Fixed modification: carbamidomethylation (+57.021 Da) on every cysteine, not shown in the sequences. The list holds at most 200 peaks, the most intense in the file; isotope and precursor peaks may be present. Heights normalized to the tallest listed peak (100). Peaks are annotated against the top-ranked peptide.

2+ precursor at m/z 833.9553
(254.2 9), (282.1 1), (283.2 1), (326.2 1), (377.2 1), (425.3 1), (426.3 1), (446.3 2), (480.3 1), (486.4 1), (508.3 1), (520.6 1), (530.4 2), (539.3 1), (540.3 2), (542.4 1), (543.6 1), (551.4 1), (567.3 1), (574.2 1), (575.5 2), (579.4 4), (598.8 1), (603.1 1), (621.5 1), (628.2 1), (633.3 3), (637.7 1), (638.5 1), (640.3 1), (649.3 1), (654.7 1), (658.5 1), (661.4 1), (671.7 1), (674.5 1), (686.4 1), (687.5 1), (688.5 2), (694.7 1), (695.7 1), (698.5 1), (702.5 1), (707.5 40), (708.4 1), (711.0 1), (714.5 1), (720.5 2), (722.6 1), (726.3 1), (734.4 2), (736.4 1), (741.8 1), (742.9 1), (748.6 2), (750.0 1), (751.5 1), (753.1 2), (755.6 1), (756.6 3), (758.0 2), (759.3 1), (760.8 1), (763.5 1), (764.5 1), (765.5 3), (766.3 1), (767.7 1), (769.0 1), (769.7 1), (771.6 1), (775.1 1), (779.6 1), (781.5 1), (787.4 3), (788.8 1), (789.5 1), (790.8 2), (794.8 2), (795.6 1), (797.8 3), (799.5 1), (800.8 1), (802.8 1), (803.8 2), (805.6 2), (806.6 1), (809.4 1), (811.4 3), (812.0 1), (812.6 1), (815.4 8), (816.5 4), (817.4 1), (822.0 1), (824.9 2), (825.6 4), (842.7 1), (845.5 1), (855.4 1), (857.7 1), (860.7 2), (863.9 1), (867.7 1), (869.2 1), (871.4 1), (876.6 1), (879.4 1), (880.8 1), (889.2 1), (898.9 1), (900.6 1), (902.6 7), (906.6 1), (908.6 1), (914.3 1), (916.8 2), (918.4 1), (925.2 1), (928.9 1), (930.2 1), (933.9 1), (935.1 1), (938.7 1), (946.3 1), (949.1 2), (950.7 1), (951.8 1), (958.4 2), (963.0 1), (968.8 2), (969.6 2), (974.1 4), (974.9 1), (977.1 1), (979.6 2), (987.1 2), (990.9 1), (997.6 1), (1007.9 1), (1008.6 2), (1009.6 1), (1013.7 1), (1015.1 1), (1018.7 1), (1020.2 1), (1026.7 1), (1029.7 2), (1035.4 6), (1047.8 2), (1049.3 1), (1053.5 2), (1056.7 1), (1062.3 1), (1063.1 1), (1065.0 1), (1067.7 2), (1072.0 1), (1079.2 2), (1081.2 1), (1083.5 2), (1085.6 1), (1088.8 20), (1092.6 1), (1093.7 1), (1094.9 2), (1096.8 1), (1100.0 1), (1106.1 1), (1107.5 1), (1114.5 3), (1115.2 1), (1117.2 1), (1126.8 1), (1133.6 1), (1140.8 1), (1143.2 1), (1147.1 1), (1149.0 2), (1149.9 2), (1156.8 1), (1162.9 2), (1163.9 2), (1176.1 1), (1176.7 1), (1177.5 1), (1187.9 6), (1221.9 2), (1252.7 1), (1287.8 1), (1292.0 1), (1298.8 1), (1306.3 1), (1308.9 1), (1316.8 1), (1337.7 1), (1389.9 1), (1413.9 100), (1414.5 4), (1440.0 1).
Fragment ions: b2 254.2, y4 446.3, y5 575.5, b5 579.4, y6 688.5, y12++ 707.5, b6-NH3 748.6, b6 765.5, b6 isotope 766.3, y7 787.4, y8 902.6, b8 979.6, y9 1088.8, y10 1187.9, b10 1221.9, y12 1413.9
Peptide call: [Delta:H(2)C(2)]-VQPEVWDVLESVIK
Confidence in the match: probable
Calculated mass: 1665.8978 Da
Explained intensity: 45%
Cleavages seen: 8 of 13
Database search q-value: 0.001
Protein: DNA-directed RNA polymerase subunit beta' (rpoC, P37871)
Measured neutral mass: 1665.896 Da

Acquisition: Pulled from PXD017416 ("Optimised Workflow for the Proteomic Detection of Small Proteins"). Organism of origin: Bacillus subtilis subsp. subtilis str. 168. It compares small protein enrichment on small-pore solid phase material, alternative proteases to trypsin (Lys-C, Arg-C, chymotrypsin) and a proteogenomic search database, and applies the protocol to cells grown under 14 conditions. Experimental condition: strain: 168 trp+; material: cells; extract: trypsin digest; method: LTQ Orbitrap Elite, CID. The enzyme used for digestion was trypsin. Ion dissociation was performed by CID. Expect fragment mass errors of up to 0.5 m/z.